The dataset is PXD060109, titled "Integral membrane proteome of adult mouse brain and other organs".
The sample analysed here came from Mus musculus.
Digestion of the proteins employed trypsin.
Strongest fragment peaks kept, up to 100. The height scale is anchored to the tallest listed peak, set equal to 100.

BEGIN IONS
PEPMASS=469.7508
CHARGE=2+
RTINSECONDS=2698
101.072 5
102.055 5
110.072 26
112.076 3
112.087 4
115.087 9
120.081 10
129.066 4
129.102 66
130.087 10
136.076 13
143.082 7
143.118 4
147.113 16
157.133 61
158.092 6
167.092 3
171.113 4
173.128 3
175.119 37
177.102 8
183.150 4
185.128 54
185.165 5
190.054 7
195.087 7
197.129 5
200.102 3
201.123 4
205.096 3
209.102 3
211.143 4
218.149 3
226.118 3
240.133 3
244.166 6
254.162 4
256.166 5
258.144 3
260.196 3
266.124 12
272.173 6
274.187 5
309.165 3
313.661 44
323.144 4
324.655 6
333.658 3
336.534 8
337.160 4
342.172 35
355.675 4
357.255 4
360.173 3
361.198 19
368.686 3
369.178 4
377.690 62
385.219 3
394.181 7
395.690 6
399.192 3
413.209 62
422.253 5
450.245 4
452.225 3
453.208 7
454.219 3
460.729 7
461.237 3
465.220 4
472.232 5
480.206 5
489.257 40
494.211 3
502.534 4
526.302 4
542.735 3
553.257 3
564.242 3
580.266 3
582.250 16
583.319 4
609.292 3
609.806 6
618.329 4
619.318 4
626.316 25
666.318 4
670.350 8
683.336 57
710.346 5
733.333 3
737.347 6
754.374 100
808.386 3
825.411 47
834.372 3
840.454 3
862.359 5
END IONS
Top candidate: LAAGHQWR 0.99
Mods: none
Calculated mass: 937.4882 Da
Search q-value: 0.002
Measured neutral mass: 937.487 Da
Residues whose order the peaks leave open: none
Assigned peaks: 754.37 y6, 377.69 y6++, 413.21 y7++, 157.13 a2, 683.34 y5, 185.13 b2, 825.41 y7, 313.66 y4++, 489.26 y3, 175.12 y1, 342.17 y5++, 110.07 immonium H, 626.32 y4, 361.20 y2, 266.12 internal HQ, 115.09 internal AA-CO, 394.18 internal AGHQ, 195.09 internal GH, 143.08 internal AA, 158.09 y1-NH3, 737.35 y6-NH3, 472.23 y3-NH3, 101.07 immonium Q, 256.17 b3, 422.25 a5, 369.18 y6-NH3++, 129.07 internal AG, 337.16 internal AAGH, 450.25 b5, 112.09 immonium R-NH3, 323.14 internal GHQ, 808.39 y7-NH3, 167.09 internal GH-CO, 200.10 internal AAG, 461.24 prec-NH3++, 609.29 y4-NH3, 333.66 y5-NH3++